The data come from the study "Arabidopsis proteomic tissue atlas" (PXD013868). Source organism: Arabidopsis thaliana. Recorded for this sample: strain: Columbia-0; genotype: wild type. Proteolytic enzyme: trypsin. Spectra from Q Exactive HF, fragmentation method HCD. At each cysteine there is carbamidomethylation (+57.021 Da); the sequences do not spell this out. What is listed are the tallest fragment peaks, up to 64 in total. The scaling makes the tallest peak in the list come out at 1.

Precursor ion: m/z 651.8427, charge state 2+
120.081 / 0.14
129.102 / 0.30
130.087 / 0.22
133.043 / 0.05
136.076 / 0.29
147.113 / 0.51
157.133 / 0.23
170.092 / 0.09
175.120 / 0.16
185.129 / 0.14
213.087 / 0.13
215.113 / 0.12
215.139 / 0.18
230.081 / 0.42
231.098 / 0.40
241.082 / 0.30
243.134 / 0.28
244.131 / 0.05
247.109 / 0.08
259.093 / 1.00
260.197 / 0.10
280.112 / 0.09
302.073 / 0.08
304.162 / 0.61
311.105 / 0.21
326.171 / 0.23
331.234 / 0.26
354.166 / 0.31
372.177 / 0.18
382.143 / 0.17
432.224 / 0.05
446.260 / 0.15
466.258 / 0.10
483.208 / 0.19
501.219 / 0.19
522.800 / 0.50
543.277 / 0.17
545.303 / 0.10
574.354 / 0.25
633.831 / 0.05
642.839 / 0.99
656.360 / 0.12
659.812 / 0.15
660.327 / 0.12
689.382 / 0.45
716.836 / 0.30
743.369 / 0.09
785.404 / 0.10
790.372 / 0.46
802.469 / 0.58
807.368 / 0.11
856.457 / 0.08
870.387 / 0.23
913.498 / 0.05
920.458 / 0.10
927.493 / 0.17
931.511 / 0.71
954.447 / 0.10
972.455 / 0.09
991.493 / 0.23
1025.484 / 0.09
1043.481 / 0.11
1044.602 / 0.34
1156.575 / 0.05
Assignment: EEIEIDKDALK (confidence 99%)
Mods: none
Formula: C56H95N13O22
Matched intensity: 63%
Cleavages seen: 9 of 10
Order not shown by the fragments: none
Ion assignments: y1-H2O 129.102, y1-NH3 130.087, y1 147.113, int. AL-CO 157.133, int. AL 185.129, int. EI-CO 215.139, a2 231.098, b2-H2O 241.082, int. EI 243.134, int. DK 244.131, b2 259.093, y2 260.197, y3 331.234, b3-H2O 354.166, b3 372.177, y4 446.260, y8++ 466.258, b4-H2O 483.208, b4 501.219, y9++ 522.800, y5 574.354, precursor-H2O++ 642.839, y6 689.382, y7 802.469, y8-H2O 913.498, y8 931.511, b8-H2O 954.447, b8 972.455, b9-H2O 1025.484, b9 1043.481, y9 1044.602, b10 1156.575